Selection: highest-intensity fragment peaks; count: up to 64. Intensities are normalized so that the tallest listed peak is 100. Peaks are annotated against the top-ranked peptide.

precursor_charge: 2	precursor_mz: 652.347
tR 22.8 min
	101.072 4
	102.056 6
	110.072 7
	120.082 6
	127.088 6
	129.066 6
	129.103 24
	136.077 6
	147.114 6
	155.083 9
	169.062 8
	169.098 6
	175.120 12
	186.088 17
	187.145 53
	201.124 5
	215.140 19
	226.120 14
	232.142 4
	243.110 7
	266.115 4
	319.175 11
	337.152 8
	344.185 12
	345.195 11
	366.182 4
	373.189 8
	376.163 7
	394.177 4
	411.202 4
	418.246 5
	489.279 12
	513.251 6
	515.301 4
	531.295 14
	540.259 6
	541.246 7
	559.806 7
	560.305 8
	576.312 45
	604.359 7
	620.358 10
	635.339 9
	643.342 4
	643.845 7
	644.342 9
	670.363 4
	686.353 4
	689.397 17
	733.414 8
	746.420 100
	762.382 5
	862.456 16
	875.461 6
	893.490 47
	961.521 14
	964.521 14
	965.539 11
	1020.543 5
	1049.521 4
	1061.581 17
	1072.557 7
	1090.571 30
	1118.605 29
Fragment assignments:
- 101.07: immonium Q
- 120.08: immonium F
- 127.09: GP-CO internal
- 155.08: GP internal
- 169.06: b2-NH3
- 169.10: PA internal
- 175.12: y1
- 186.09: b2
- 201.12: IS internal
- 226.12: GPA internal
- 232.14: y2
- 243.11: b3
- 319.18: y3
- 373.19: GPAF internal
- 394.18: b5-NH3
- 411.20: b5
- 418.25: y4
- 489.28: y5
- 531.30: y11++
- 540.26: b6-H2O
- 541.25: b6-NH3
- 559.81: y12++
- 560.31: y12++ 13C
- 576.31: y6
- 643.34: parent-H2O++
- 689.40: y7
- 746.42: y8
- 893.49: y9
- 964.52: y10
- 1061.58: y11
- 1072.56: b12
- 1118.61: y12
Peptide call: GQGPAFGISAVSGR
Conf.: high, 99%
Competing matches: none
Modifications: none
Formula: C56H90N18O18
Bonds covered: 12 of 13
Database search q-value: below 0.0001
Protein: Ribosome biogenesis GTPase A (DEACI_0885, A0A8S0XCP4)
Neutral mass: 1302.679 Da
Residues whose order the peaks leave open: G1-Q2
Probable second peptide in the scan: TIEVEEGTSLVK, 2+, precursor 652.86. Ions: y1 147.11, b2 215.14, b3 344.19, y7 733.41, y8 862.46, y9 961.52, y10 1090.57

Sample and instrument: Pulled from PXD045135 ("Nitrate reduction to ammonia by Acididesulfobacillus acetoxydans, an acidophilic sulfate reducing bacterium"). Biological source: Acididesulfobacillus acetoxydans. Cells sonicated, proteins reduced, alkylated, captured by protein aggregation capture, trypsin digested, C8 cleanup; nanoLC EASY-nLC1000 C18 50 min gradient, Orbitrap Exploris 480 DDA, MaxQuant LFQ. Sample conditions: strain: DSM 29876; material: cells; medium: anoxic basal medium with glycerol and yeast extract; time: mid-exponential phase; treatment: nitrate as electron acceptor (20 mM nitrate). Digest: trypsin. Instrument: Orbitrap Exploris 480; fragmentation: HCD.